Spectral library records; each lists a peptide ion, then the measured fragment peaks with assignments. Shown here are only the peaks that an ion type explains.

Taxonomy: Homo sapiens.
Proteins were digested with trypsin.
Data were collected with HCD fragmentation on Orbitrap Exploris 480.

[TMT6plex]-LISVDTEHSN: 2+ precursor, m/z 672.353
(110.07 100) [Imm-H]
(133.06 3) [y1]
(203.07 4) [y2-NH3]
(230.17 45) [cleaved tag]
(315.26 7) [a1]
(339.14 6) [y3-H2O]
(343.25 13) [b1]
(357.15 7) [y3]
(456.34 9) [b2]
(543.37 8) [b3]
(614.45 3) [a4]
(642.44 4) [b4]
(757.47 15) [b5]
(858.52 6) [b6]
(987.57 11) [b7]
Match confidence: confident

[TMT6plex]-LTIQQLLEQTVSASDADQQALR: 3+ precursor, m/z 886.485
(173.13 5) [int(TV-CO)]
(175.12 22) [y1]
(201.12 5) [int(TV)]
(227.18 4) [int(LL)]
(230.17 43) [cleaved tag]
(243.13 9) [int(LE)]
(257.13 6) [int(QQ)]
(359.24 6) [y3]
(444.30 15) [b2]
(487.30 6) [y4]
(539.38 4) [b3-H2O]
(557.38 35) [b3]
(598.34 6) [y5-NH3]
(615.36 41) [y5]
(685.45 44) [b4]
(730.38 8) [y6]
(785.51 8) [a5]
(801.42 32) [y7]
(813.50 100) [b5]
(898.59 5) [a6]
(916.44 17) [y8]
(926.58 66) [b6]
(986.46 4) [y9-NH3]
(1003.48 38) [y9]
(1039.67 40) [b7]
(1074.52 24) [y10]
(1143.53 4) [y11-H2O]
(1161.55 69) [y11]
(1168.72 27) [b8]
(1260.63 21) [y12]
(1296.77 6) [b9]
(1361.67 11) [y13]
(1472.71 4) [y14-NH3]
(1489.73 6) [y14]
Match confidence: confident

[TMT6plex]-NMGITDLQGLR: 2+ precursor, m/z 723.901
(112.09 9) [Imm-R-NH3]
(158.09 18) [y1-NH3]
(175.12 40) [y1]
(217.08 9) [int(TD)]
(230.17 100) [cleaved tag]
(316.22 10) [a1]
(344.21 30) [b1]
(458.23 8) [b2-NH3]
(475.25 13) [b2]
(532.27 34) [b3]
(586.37 91) [y5]
(645.36 26) [b4]
(683.39 8) [y6-H2O]
(701.40 10) [y6]
(715.40 19) [parent-NH3++]
(746.41 13) [b5]
(802.44 11) [y7]
(861.44 70) [b6]
(915.51 8) [y8]
(972.55 21) [y9]
(974.52 19) [b7]
(1103.59 20) [y10]
(1159.59 8) [b9]
Match confidence: confident

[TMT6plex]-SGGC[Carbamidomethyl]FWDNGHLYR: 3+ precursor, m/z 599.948
(110.07 100) [Imm-H]
(120.08 36) [Imm-F]
(133.04 10) [Imm-C(cam)]
(136.08 5) [Imm-Y]
(158.09 2) [y1-NH3]
(159.09 37) [Imm-W]
(175.12 11) [y1]
(195.09 2) [int(GH)]
(223.16 2) [int(HL-CO)]
(230.17 39) [cleaved tag]
(251.15 3) [int(HL)]
(294.67 3) [y4++]
(308.17 2) [int(GHL)]
(309.13 2) [int(NGH)]
(317.20 2) [b1]
(321.16 2) [y2-NH3]
(338.18 5) [y2]
(374.22 2) [b2]
(424.16 3) [int(DNGH)]
(431.24 9) [b3]
(451.27 9) [y3]
(563.28 17) [a4]
(588.33 4) [y4]
(591.27 31) [b4]
(645.35 7) [y5]
(710.35 16) [a5]
(738.34 12) [b5]
(759.39 12) [y6]
(857.39 4) [y7-NH3]
(874.42 15) [y7]
(1039.44 3) [b7]
(1060.49 4) [y8]
Match confidence: confident